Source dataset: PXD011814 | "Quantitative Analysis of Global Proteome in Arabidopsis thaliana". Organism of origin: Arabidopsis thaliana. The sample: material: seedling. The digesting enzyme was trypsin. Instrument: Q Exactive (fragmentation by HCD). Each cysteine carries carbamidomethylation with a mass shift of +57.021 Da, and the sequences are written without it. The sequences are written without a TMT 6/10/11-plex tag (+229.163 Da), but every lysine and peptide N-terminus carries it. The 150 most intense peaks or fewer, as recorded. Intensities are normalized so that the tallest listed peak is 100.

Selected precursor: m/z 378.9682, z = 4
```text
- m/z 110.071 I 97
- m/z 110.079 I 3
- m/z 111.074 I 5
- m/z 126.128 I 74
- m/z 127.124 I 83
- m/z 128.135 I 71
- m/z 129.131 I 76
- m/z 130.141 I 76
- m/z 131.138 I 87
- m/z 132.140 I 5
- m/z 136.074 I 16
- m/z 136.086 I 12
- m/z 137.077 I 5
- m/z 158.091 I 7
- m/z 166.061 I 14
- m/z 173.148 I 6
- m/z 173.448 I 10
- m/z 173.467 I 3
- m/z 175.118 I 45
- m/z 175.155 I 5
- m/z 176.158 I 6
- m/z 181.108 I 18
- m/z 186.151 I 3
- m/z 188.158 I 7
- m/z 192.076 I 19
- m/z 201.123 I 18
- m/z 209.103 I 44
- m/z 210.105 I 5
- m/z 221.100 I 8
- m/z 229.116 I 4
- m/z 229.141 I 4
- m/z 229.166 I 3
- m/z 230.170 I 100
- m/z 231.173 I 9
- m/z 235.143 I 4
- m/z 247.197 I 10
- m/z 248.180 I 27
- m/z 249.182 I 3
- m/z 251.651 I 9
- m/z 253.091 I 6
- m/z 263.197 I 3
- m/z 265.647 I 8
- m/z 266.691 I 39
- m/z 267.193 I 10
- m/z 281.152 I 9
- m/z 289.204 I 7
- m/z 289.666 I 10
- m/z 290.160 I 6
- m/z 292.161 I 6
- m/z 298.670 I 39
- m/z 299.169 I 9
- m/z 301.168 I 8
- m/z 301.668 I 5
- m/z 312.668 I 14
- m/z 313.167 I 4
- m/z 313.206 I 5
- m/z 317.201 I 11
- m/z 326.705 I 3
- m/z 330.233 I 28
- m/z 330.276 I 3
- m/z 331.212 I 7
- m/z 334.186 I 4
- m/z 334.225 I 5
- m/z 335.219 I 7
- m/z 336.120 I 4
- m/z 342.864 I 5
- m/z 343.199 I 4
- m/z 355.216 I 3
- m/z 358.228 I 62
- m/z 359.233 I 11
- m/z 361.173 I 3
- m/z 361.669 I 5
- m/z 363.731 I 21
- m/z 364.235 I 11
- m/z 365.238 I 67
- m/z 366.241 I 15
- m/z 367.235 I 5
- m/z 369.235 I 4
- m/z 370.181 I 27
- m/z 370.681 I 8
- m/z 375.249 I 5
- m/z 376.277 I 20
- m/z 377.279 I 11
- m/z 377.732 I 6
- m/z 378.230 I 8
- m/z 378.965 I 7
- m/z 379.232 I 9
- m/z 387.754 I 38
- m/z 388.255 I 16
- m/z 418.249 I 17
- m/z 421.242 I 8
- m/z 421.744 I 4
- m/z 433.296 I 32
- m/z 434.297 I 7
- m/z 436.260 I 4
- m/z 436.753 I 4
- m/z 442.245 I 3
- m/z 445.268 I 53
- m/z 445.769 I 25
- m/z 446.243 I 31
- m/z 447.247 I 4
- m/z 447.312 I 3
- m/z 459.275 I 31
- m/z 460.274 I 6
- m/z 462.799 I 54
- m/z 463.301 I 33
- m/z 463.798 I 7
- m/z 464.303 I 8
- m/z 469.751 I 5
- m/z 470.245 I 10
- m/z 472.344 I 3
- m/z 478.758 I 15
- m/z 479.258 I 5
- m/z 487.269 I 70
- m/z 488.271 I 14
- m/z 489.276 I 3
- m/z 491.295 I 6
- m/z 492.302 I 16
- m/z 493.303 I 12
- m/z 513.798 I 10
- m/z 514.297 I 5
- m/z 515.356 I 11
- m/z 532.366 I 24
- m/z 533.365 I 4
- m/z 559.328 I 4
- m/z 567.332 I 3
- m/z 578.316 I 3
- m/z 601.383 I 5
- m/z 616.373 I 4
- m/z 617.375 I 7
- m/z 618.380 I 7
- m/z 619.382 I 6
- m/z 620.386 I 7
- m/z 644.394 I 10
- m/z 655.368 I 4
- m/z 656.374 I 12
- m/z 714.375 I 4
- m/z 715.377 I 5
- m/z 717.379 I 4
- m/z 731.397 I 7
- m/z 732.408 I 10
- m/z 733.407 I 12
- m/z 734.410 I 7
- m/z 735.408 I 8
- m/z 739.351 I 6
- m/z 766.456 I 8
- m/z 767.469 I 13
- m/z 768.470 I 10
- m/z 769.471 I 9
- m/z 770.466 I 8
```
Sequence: QEHDLEKR (99%)
PTMs: only the fixed ones | Molecular formula: C59[13C]8H111N17[15N]2O20 | Intensity explained: 54% | Cleavages seen: 7 of 7 | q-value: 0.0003
Matched peaks: y1 175.118; y2(2+) 266.691; y3(2+) 331.212; y4(2+) 387.754; y5(2+) 445.268; y6(2+) 513.798; y6(3+) 342.864; y7(2+) 578.316; b1 358.228; b2 487.269; b3(2+) 312.668; b4 739.351; b4(2+) 370.181; y1-NH3 158.091; y3-NH3 644.394; y5-H2O(2+) 436.260; y5-NH3(2+) 436.753; b2-NH3 470.245; b4-H2O(2+) 361.173; b4-NH3(2+) 361.669; a1 330.233; a2 459.275; parent(4+) 378.965; imm(H) 110.071; tag ion 230.170; reporter 126.128; reporter 127.124; reporter 128.135; reporter 129.131; reporter 130.141; reporter 131.138; imm(H) iso1 111.074; reporter iso1 132.140; tag ion iso1 231.173; y2(2+) iso1 267.193; b3(2+) iso1 313.167; y6(3+) iso1 343.199; b1 iso1 359.233; b4(2+) iso1 370.681; y4(2+) iso1 388.255; y5(2+) iso1 445.769; a2 iso1 460.274; b2 iso1 488.271; b2 iso2 489.276; y6(2+) iso1 514.297